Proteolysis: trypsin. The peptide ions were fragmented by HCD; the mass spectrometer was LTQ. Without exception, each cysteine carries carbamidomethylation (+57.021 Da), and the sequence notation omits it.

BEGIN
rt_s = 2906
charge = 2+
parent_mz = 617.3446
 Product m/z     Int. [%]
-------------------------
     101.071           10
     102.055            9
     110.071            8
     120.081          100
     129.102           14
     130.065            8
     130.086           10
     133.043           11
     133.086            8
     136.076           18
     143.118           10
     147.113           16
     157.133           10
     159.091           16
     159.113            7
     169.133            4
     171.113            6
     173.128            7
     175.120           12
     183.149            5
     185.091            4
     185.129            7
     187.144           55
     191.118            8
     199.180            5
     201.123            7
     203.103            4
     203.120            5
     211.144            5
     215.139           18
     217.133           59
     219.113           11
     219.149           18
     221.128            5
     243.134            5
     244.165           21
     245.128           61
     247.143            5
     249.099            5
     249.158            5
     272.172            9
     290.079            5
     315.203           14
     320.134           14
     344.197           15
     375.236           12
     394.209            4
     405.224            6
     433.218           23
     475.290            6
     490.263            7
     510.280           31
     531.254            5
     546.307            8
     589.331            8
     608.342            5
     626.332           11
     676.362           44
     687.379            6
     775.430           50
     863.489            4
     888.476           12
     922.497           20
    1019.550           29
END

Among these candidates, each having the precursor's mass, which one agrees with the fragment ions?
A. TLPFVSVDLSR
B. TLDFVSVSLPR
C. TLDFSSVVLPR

Answer: A, TLPFVSVDLSR.

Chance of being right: 0.99
Labelled peaks: imm. F 120.081; internal-LS-CO 173.128; y1 175.120; internal-LP-CO 183.149; a2 187.144; internal-LS 201.123; internal-LP 211.144; b2 215.139; internal-PF-CO 217.133; internal-FV-CO 219.149; internal-PF 245.128; internal-FV 247.143; internal-PFV 344.197; y3 375.236; y4 490.263; y9²⁺ 510.280; y5 589.331; precursor-H2O²⁺ 608.342; y6 676.362; y7 775.430; y8 922.497; y9 1019.550